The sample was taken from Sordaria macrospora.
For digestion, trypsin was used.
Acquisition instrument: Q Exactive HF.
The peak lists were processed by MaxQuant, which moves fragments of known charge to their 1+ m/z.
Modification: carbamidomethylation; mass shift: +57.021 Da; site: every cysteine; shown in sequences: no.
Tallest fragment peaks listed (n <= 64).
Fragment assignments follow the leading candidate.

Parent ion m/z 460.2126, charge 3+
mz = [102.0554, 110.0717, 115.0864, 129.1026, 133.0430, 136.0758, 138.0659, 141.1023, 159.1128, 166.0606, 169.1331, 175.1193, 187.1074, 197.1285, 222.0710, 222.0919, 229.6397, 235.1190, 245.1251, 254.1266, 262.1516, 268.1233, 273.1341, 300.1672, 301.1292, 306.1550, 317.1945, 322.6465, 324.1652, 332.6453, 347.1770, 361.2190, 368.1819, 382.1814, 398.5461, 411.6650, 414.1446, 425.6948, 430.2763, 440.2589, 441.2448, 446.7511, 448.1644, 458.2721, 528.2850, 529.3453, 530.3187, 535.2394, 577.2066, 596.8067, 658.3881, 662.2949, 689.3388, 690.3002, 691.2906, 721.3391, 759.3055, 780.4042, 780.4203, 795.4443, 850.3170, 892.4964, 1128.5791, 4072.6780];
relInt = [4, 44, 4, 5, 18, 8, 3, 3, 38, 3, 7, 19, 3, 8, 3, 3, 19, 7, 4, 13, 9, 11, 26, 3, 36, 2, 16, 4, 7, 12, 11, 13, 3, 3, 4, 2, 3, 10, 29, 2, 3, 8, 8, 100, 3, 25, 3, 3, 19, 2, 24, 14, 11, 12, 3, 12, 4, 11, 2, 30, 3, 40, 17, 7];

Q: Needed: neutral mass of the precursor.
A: 1377.616 Da. Working: subtract the proton mass 1.00728 from the m/z, then multiply by 3.

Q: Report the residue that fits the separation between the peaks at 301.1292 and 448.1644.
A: A difference of 147.0352 is observed; it matches methionine (M) with oxidation, residue mass 147.0354.

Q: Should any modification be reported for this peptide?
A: Yes, it has oxidation on M3.

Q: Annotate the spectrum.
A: 175.1193 [y1]; 262.1516 [y2]; 361.2190 [y3]; 458.2721 [y4]; 229.6397 [y4²⁺]; 689.3388 [y6]; 301.1292 [b2]; 448.1644 [b3]; 577.2066 [b4]; 850.3170 [b6]; 245.1251 [y2-NH3]; 440.2589 [y4-H2O]; 441.2448 [y4-NH3]; 273.1341 [a2]; 159.1128 [internal VS-CO]; 169.1331 [internal PV-CO]; 187.1074 [internal VS]; 197.1285 [internal PV]; 414.1446 [internal HM(+15.99)E]; 102.0554 [E immonium]; 110.0717 [H immonium]; 133.0430 [C(cam) immonium]; 136.0758 [Y immonium]

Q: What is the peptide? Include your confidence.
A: YHM(+15.99)EICAPVSR
ID confidence: 99%

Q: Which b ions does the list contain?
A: b2, b3, b4 and b6.

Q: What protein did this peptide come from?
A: NADPH--cytochrome P450 reductase (cprA, A0A8S9A135), residues 367 to 377.

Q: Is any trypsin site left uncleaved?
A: No site was missed.

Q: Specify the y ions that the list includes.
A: y1, y2, y3, y4 and y6.